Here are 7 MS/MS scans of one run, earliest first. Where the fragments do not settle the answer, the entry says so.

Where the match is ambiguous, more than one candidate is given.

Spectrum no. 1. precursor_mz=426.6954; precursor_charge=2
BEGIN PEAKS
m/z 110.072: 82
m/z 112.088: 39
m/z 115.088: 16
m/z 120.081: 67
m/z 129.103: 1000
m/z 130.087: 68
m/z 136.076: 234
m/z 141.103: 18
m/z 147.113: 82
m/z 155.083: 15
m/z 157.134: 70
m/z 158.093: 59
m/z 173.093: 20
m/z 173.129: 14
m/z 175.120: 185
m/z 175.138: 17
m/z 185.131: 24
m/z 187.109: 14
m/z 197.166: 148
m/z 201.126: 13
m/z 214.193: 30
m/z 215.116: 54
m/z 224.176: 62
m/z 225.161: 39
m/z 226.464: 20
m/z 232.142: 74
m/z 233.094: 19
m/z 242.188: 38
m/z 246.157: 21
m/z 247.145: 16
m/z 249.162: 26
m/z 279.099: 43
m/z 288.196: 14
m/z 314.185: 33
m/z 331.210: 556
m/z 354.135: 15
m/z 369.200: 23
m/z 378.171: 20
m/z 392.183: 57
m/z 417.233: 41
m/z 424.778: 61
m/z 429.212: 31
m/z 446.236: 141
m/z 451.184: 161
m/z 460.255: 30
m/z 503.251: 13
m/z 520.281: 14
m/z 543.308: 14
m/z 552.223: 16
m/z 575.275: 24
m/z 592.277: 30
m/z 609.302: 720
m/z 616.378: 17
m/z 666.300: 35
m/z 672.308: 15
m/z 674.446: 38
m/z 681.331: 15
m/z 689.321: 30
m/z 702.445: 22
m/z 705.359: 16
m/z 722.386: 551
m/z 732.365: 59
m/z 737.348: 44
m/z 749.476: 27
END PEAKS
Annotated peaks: no ion series assigned
Best candidate: unassigned

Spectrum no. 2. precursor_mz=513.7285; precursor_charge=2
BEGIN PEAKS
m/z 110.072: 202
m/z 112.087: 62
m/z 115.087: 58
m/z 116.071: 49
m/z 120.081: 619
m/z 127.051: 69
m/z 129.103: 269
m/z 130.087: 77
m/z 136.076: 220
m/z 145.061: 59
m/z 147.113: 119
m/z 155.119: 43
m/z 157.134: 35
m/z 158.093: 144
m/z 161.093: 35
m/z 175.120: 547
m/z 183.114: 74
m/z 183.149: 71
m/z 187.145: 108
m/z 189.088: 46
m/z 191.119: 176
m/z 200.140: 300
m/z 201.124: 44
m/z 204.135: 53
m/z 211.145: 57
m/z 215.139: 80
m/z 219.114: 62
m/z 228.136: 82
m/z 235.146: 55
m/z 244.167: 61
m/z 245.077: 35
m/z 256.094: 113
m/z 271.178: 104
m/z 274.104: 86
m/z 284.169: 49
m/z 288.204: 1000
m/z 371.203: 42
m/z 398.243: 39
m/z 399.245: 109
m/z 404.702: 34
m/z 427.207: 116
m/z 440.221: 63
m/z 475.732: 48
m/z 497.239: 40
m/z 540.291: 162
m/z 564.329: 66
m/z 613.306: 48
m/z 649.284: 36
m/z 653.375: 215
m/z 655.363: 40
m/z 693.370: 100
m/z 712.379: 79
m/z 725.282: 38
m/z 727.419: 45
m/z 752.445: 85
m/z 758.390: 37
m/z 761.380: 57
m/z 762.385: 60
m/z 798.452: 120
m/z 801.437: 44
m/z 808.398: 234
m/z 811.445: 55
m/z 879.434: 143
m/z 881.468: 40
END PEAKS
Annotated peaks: no ion series assigned
Best candidate: unknown
Some peaks fit a peptide that may have been co-isolated: GSEVLLHDR [z=2] - 145.061 b2, 175.120 y1, 274.104 b3, 427.207 y3, 540.291 y4, 653.375 y5, 752.445 y6

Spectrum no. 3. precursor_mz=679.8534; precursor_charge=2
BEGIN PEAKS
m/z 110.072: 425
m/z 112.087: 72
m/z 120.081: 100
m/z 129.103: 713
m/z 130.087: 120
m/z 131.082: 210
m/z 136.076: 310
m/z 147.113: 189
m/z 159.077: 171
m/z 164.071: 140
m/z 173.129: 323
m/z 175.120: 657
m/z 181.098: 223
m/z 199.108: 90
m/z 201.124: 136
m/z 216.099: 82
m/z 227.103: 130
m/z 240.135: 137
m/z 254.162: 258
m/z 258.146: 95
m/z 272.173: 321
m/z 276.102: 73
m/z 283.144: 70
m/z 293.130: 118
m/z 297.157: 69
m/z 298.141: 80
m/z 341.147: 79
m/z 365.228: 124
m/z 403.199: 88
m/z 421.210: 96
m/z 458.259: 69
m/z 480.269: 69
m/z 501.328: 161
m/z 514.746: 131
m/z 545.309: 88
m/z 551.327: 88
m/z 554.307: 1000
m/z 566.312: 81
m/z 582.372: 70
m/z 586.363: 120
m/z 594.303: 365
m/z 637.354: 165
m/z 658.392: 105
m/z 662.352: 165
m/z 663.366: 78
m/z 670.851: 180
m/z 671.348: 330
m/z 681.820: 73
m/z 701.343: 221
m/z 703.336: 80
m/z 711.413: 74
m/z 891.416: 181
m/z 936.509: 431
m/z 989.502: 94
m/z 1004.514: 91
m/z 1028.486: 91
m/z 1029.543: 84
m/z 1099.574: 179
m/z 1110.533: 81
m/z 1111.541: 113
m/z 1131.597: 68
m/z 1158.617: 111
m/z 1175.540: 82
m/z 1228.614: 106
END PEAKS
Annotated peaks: no ion series assigned
Best candidate: unidentified

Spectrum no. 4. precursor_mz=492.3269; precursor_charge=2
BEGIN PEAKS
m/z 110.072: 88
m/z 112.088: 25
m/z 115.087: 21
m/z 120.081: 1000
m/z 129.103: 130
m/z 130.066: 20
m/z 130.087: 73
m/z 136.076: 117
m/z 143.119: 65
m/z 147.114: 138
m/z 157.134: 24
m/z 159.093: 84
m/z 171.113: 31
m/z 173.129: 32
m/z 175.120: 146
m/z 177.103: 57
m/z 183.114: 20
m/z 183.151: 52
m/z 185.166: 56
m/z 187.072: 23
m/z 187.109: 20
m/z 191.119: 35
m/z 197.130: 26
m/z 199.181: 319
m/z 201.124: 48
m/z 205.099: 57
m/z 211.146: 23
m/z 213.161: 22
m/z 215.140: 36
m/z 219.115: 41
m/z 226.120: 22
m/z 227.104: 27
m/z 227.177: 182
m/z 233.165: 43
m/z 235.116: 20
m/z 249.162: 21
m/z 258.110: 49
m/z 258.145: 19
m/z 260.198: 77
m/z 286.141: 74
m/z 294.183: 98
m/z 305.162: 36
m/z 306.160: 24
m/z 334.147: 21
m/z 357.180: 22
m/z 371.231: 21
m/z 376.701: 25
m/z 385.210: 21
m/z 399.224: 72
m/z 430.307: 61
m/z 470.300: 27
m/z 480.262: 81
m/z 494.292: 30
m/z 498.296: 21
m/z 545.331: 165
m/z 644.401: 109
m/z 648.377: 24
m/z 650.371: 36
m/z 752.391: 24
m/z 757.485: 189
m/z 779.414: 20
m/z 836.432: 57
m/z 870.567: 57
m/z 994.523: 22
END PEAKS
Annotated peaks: 129.103 y1-H2O, 130.087 y1-NH3, 147.114 y1, 199.181 a2, 227.177 b2, 260.198 y2, 286.141 VDA internal, 385.210 VDAV internal, 399.224 IVDA internal, 430.307 y4, 545.331 y5, 644.401 y6, 757.485 y7, 870.567 y8
Best candidate: LIIVDAVLK (0.98)
Bond coverage: 7 of 8

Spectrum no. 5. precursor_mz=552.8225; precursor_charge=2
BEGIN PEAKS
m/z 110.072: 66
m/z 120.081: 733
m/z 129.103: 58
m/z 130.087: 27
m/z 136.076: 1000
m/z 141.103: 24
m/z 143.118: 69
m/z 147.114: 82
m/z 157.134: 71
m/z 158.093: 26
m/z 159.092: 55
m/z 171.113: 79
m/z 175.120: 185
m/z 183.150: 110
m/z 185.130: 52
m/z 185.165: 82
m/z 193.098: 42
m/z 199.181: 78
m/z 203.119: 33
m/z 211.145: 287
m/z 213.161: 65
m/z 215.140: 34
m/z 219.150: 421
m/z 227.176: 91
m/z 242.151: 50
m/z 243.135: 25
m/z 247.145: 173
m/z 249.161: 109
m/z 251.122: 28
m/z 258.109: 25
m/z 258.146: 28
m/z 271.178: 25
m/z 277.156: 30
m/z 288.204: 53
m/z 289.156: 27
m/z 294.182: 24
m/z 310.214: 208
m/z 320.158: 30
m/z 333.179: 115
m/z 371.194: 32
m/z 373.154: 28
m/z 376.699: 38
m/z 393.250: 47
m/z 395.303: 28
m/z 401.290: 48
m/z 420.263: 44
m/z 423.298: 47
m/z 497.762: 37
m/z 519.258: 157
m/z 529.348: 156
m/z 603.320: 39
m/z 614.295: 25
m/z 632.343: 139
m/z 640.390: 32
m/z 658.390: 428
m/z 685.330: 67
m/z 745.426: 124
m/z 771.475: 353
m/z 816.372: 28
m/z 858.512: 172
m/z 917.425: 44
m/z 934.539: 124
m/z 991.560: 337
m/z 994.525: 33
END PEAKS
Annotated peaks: 120.081 imm(F), 129.103 y1-H2O, 130.087 y1-NH3, 147.114 y1, 159.092 imm(W), 219.150 a2, 247.145 b2, 258.146 y2-H2O, 333.179 y3, 373.154 WGE internal, 519.258 y4, 632.343 y5, 745.426 y6, 858.512 y7
Best candidate: FVILLWGEK (0.90)
Bond coverage: 6 of 8

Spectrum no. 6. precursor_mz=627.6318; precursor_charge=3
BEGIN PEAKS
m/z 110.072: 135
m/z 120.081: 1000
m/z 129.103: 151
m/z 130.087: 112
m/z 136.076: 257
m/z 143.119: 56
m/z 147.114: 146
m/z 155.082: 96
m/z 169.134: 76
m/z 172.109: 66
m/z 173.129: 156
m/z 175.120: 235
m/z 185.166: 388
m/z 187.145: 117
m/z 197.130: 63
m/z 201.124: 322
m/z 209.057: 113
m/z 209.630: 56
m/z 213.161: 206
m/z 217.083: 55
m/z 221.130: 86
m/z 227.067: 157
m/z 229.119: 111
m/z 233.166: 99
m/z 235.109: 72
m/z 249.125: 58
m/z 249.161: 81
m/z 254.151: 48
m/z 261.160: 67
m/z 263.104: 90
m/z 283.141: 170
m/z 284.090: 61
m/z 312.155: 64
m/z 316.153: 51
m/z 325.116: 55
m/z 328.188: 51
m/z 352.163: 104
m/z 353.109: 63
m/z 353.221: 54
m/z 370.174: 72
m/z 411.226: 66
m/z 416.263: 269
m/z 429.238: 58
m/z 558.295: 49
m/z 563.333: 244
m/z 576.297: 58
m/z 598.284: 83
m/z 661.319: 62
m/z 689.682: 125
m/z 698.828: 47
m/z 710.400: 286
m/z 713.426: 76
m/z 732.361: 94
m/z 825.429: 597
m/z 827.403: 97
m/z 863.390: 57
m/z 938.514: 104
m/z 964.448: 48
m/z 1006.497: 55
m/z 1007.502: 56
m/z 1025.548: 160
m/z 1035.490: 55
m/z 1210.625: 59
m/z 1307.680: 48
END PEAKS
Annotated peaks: no ion series assigned
Best candidate: no reliable match
Some peaks fit a peptide that may have been co-isolated: IVDTFPGQSIDFFGALR [z=3] - 175.120 y1, 213.161 b2, 328.188 b3, 416.263 y4, 563.333 y5, 710.400 y6, 825.429 y7, 938.514 y8, 1025.548 y9, 1210.625 y11, 1307.680 y12

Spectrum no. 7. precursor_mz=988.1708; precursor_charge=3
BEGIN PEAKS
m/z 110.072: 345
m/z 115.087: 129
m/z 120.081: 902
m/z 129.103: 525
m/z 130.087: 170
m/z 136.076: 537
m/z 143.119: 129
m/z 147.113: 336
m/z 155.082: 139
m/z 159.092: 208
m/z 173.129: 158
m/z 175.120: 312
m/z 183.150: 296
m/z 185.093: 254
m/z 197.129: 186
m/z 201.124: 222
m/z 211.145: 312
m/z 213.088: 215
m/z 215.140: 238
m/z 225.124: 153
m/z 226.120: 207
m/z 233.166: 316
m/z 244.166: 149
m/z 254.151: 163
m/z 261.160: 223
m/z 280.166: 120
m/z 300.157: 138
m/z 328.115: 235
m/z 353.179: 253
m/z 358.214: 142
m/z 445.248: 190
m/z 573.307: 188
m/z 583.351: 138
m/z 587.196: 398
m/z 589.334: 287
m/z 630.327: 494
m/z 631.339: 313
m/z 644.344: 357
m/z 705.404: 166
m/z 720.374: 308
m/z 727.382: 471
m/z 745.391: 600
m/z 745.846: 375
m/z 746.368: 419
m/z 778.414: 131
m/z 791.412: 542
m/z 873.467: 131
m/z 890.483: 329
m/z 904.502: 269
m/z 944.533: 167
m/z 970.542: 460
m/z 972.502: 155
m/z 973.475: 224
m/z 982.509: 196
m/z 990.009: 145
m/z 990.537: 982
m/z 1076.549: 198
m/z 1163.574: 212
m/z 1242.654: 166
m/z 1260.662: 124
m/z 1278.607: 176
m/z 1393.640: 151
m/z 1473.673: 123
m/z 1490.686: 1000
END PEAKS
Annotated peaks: no ion series assigned
Best candidate: not identified

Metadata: Digest: trypsin. The spectra were recorded with HCD fragmentation.